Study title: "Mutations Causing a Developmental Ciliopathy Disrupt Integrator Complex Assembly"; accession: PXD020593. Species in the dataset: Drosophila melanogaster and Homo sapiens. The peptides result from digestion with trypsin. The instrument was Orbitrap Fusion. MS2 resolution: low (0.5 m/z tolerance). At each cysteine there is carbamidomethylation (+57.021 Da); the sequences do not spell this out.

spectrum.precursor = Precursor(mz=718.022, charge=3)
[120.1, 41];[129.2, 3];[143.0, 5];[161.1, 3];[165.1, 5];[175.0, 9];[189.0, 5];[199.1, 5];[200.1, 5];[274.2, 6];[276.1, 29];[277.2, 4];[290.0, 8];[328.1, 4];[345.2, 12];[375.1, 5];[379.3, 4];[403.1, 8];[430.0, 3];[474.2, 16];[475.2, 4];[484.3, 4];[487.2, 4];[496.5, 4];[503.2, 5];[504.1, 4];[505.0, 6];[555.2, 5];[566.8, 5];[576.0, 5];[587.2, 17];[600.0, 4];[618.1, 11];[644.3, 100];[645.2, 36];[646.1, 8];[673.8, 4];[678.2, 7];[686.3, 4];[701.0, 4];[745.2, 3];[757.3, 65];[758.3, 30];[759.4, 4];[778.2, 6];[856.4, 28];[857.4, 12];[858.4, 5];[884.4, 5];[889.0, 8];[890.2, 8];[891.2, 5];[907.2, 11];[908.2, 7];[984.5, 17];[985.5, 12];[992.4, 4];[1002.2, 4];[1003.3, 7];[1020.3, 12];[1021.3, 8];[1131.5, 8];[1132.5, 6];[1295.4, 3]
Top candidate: TSSNDICEIFQ[Deamidated]VLGIEAVR (0.90)
PTMs: deamidation on Q11; Elemental formula: C92H150N24O33S; Cleavages seen: 15 of 18; Neutral mass: 2151.044 Da
Annotated peaks: [(644.3, "y6"), (757.3, "y7"), (120.1, "imm. F"), (645.2, "y6 isotope"), (758.3, "y7 isotope"), (276.1, "b3"), (856.4, "y8"), (587.2, "y5"), (474.2, "y4"), (857.4, "y8 isotope"), (345.2, "y3"), (1020.3, "b9"), (907.2, "b8"), (618.1, "b6"), (175.0, "y1"), (1021.3, "b9 isotope"), (1003.3, "b9-NH3"), (908.2, "b8 isotope"), (778.2, "b7"), (505.0, "b5"), (274.2, "y2"), (566.8, "y10++"), (189.0, "b2"), (475.2, "y4 isotope"), (328.1, "y3-NH3"), (161.1, "a2")]